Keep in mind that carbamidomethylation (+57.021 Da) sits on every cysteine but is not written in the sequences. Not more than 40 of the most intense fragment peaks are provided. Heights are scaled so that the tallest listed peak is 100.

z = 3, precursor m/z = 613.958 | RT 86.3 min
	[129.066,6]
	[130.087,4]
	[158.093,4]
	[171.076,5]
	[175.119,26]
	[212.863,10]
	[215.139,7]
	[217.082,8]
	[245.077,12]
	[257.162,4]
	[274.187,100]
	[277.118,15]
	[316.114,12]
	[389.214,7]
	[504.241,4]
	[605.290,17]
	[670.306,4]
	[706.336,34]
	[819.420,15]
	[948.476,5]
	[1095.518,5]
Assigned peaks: 175.119 (y1 +R); 274.187 (y2 +V); 389.214 (y3 +D); 504.241 (y4 +D); 605.290 (y5 +T); 706.336 (y6 +T); 819.420 (y7 +I); 129.066 (b2 +GA); 158.093 (y1-NH3); 257.162 (y2-NH3); 215.139 (int IT); 217.082 (int TD); 245.077 (int DE); 277.118 (int FE); 316.114 (int DEA)
Plausible peptides:
- GASTDEAIFEITTDDVR - 0.99
Modified residues: none
Elemental formula: C77H122N20O32
Share of listed intensity explained: 89%
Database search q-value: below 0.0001
Precursor neutral mass: 1838.852 Da

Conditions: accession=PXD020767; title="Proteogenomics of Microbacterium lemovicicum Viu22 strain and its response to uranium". The biological material was derived from Microbacterium sp. LEw-1055. Conditions of this sample: strain: Viu22. The peptides result from digestion with trypsin. Data acquired on Q Exactive HF.